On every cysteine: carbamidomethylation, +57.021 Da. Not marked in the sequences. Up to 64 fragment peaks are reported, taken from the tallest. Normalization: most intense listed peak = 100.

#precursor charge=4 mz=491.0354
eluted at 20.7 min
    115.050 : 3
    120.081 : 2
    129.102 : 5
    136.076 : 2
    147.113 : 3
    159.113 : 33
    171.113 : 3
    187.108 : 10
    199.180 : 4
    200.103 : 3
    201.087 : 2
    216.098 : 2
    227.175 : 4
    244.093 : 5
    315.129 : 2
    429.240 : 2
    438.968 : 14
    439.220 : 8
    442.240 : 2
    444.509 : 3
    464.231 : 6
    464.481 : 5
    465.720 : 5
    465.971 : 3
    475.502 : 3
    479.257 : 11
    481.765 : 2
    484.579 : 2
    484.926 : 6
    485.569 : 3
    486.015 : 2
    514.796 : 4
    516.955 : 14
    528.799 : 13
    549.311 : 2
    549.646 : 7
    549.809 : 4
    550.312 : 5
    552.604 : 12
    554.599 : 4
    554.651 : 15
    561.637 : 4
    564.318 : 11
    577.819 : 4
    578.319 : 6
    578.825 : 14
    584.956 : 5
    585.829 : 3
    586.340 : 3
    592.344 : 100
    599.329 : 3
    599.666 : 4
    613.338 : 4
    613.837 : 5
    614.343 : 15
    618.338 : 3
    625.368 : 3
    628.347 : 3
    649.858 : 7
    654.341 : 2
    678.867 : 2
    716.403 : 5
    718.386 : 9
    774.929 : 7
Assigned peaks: [(147.113, "y_1 +K"), (585.829, "y_10^2"), (649.858, "y_11^2 +Q"), (718.386, "y_12^2 +H"), (479.257, "y_12^3"), (774.929, "y_13^2 +I"), (516.955, "y_13^3"), (554.651, "y_14^3 +L"), (592.344, "y_15^3 +L"), (444.509, "y_15^4"), (625.368, "y_16^3 +V"), (187.108, "b_2 +SV"), (129.102, "y_1-H2O"), (613.338, "b_12-NH3^2"), (159.113, "a_2"), (199.180, "int LL-CO"), (227.175, "int LL"), (136.076, "immonium Y"), (613.837, "b_12-NH3^2 iso1")]
Likeliest peptide: SVLLIHQGVHTGRRPYK
Confidence: secure
Theoretical neutral mass: 1960.1119 Da; Precursor mass error: +0.3 ppm; Matched intensity: 53%; Cleavages seen: 8 of 16; Observed mass: 1960.112 Da

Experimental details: The peptide ions were fragmented by HCD. The sample consists of synthetic peptides.